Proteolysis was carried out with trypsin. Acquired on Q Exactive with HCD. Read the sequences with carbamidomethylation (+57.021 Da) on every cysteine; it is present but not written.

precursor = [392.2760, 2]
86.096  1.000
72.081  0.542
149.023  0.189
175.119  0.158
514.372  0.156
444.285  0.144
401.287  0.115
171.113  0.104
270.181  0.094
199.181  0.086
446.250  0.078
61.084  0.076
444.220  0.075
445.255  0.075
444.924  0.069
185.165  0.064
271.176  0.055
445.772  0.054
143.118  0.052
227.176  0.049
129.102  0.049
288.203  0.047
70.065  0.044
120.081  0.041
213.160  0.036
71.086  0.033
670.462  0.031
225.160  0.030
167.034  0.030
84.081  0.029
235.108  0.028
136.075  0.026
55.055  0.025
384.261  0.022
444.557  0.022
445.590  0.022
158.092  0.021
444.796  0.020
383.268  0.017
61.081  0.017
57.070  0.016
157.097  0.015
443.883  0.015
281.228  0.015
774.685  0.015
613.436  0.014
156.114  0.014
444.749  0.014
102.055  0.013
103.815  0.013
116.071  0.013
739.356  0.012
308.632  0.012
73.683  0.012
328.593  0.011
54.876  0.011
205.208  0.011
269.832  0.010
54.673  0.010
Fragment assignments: 86.096 imm. L/I | 72.081 imm. V | 175.119 y1 | 514.372 y4 | 401.287 y3 | 171.113 b2 | 270.181 b3 | 199.181 internal LL-CO | 185.165 internal VL-CO | 271.176 y2-NH3 | 143.118 a2 | 227.176 internal LL | 129.102 internal GV-CO | 288.203 y2 | 213.160 internal VL | 670.462 y6 | 384.261 y3-NH3 | 158.092 y1-NH3 | 383.268 b4 | 157.097 internal GV | 613.436 y5
Best match: LGVLLIR [tentative] or LGVLILR [tentative]
The sequence fits with Ile and with Leu.